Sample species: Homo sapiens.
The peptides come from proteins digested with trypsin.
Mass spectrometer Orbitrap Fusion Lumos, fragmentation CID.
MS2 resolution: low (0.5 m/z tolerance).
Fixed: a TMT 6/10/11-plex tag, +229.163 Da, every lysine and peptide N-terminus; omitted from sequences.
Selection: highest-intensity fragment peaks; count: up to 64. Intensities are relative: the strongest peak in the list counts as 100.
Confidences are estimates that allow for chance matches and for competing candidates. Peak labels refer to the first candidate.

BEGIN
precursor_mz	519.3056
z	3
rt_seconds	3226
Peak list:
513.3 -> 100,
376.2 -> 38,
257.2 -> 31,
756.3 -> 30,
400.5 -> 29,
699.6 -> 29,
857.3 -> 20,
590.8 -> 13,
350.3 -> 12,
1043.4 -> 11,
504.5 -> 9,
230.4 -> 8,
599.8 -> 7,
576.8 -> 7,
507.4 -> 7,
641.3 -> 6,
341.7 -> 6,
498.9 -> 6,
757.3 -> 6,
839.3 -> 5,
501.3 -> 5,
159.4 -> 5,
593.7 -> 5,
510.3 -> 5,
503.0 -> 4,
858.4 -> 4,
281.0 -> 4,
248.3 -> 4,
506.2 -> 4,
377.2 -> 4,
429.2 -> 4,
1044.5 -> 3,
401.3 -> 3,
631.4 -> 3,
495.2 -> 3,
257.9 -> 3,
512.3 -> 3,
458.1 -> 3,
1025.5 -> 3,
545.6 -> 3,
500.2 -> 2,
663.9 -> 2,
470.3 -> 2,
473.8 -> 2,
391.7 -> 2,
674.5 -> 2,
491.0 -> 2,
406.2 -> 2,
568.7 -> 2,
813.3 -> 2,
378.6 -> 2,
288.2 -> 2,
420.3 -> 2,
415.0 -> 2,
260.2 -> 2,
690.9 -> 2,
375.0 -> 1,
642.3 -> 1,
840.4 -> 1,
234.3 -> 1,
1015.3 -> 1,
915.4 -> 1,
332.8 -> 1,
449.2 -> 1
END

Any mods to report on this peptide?
None.

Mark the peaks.
  376.2 y1
  699.6 y3
  350.3 y3^2
  400.5 y4^2
  915.4 y5
  458.1 y5^2
  641.3 b4
  756.3 b5
  857.3 b6
  429.2 b6^2
  590.8 b8^2
  839.3 b6-H2O
  257.2 y2^2 or b3^2
  513.3 y2 or b3
  1043.4 y6 or b7
  377.2 y1 M+1
  642.3 b4 M+1
  757.3 b5 M+1
  840.4 b6-H2O M+1
  858.4 b6 M+1

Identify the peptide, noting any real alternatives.
1) GIIQDTWHK (prob. 99%)

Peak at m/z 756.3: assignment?
m/z 756.3 is due to b5, that is, the first 5 residues (GIIQD), charge 1+.

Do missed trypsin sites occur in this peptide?
Missed sites: 0.

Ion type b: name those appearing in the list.
b4, b5, b6 and b8.